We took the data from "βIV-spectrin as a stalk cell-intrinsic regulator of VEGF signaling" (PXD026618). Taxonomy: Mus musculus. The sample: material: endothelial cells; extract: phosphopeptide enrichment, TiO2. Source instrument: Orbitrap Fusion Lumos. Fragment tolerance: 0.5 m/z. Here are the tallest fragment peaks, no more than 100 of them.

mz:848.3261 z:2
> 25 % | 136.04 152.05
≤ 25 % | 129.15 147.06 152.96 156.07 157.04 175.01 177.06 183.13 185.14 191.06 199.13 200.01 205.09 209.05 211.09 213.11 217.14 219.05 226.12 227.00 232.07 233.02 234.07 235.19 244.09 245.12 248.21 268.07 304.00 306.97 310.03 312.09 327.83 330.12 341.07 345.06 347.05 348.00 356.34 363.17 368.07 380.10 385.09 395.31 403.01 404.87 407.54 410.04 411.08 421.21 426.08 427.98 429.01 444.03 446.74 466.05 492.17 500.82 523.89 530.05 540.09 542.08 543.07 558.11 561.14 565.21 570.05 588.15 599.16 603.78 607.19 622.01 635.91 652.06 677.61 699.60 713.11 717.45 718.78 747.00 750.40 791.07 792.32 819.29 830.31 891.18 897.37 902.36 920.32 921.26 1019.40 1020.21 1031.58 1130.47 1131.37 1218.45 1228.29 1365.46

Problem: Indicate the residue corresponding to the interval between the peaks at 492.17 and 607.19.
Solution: Delta = 115.02; match: aspartate (D) (residue mass 115.03).

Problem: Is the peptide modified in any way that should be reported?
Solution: Affirmative: phosphorylation on S8.

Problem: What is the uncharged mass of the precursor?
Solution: 1694.638 Da. Working: subtract the proton mass 1.00728 from the m/z, then multiply by 2.

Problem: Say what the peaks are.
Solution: [(147.06, "y1 +K"), (363.17, "y3 +ES"), (492.17, "y4 +E"), (607.19, "y5 +D"), (233.02, "b2 +TM"), (380.10, "b3 +F"), (217.14, "y2-NH3"), (791.07, "y7-H3PO4"), (920.32, "y8-H3PO4"), (1019.40, "y9-H3PO4"), (1218.45, "y11-H3PO4"), (1365.46, "y12-H3PO4"), (561.14, "b5-H2O"), (205.09, "a2"), (921.26, "y8-H3PO4 13C"), (1020.21, "y9-H3PO4 13C")]

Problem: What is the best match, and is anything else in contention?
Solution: TMFAQVES[Phospho]DDEESK (very high)

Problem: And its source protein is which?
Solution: WD repeat-containing protein 70 (Wdr70, Q3TWF6), residues 634 to 647.